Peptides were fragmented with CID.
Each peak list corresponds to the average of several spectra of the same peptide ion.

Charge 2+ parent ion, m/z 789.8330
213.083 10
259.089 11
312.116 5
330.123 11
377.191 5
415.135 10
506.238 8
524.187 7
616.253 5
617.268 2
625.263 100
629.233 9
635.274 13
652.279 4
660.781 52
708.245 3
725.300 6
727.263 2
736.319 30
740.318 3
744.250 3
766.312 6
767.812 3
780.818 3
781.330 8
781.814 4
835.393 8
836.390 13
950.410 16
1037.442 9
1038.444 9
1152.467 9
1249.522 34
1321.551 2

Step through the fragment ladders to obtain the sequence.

A neutral mass of 1577.651 Da follows from the precursor at m/z 789.8330 with charge 2+.

Series: y; read from: C-terminus; start: water plus a proton (19.018):
y ion 377.191: +358.173 = an unread stretch
y ion 506.238: +129.047 = E
y ion 635.274: +129.036 = E
y ion 736.319: +101.045 = T
y ion 835.393: +99.074 = V
y ion 950.410: +115.017 = D
y ion 1037.442: +87.032 = S
y ion 1152.467: +115.025 = D
y ion 1249.522: +97.055 = P
Mass difference, last y ion to MH+: 329.14 = an unread stretch

From the N-terminus, the b series, with one proton (1.007) as its origin:
b2 259.089: +258.082 = maybe E + E
b3 330.123: +71.034 = A
b ion 629.233: +299.110 = an unread stretch
b ion 744.250: +115.017 = D

From these steps alone: [gap 258.082]APDSDVTEE[gap 358.173].

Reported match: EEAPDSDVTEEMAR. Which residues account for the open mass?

258.082 Da is EE, whose residues add up to 258.085.
358.173 Da is MAR, whose residues add up to 358.179.
Peptide mass: 1577.652 Da (calculated).

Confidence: 99%
Peak identities:
* 377.191 = y3
* 506.238 = y4
* 635.274 = y5
* 736.319 = y6
* 835.393 = y7
* 950.410 = y8
* 1037.442 = y9
* 1152.467 = y10
* 1249.522 = y11
* 625.263 = y11(2+)
* 660.781 = y12(2+)
* 725.300 = y13(2+)
* 259.089 = b2
* 330.123 = b3
* 629.233 = b6
* 744.250 = b7
* 617.268 = y5-H2O
* 616.253 = y11-H2O(2+)
* 312.116 = b3-H2O
* 524.187 = b5-H2O
* 780.818 = prec-H2O(2+)
* 213.083 = internal PD
* 415.135 = internal PDSD
* 1038.444 = y9 iso1